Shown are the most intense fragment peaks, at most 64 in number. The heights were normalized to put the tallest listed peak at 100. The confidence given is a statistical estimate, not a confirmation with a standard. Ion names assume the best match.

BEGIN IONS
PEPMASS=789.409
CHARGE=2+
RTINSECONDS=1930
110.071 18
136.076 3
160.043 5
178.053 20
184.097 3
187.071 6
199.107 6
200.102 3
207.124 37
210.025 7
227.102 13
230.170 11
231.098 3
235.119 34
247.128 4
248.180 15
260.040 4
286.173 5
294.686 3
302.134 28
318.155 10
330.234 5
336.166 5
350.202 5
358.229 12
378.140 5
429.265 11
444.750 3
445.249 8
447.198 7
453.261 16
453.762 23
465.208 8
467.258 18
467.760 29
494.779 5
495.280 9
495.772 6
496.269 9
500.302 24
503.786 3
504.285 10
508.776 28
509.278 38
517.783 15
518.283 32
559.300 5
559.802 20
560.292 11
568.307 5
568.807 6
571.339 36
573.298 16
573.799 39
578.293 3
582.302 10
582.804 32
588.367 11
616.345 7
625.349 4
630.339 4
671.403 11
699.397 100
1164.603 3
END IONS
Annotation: {"302.134": "y3 +PEG", "358.229": "b1 +[TMT6plex]-Q", "429.265": "b2 +A", "500.302": "b3 +A", "571.339": "b4 +A", "699.397": "b5 +Q", "467.258": "b7++ +PH", "517.783": "b8++ +T", "582.302": "b9++ +E", "187.071": "y2-H2O", "508.776": "b8-H2O++", "573.298": "b9-H2O++", "330.234": "a1", "671.403": "a5", "199.107": "internal PE-CO", "200.102": "internal AQ", "207.124": "internal PH-CO", "227.102": "internal PE", "231.098": "internal TE", "235.119": "internal PH", "318.155": "internal PHT-H2O", "336.166": "internal PHT", "465.208": "internal PHTE", "578.293": "internal PHTEI", "110.071": "immonium H", "230.170": "whole tag"}
Best hit: [TMT6plex]-QAAAQPHTEIPEG, confident, 99%
Mods: a TMT 6/10/11-plex tag on the N-terminus | Chemical formula: C65[13C]4H109N18[15N]O23 | Explained intensity: 53% | Bonds covered: 9 of 12 | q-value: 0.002 | Protein match: Microtubule-associated protein tau (MAPT, P10636) | Position in protein: 88-100 | Species: Homo sapiens | Termini: one end was not made by the enzyme | Order taken from the database: P6-H7, P11-G13

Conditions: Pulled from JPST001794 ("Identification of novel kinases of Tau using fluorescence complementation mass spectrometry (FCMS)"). Species: Homo sapiens. Digestion: trypsin.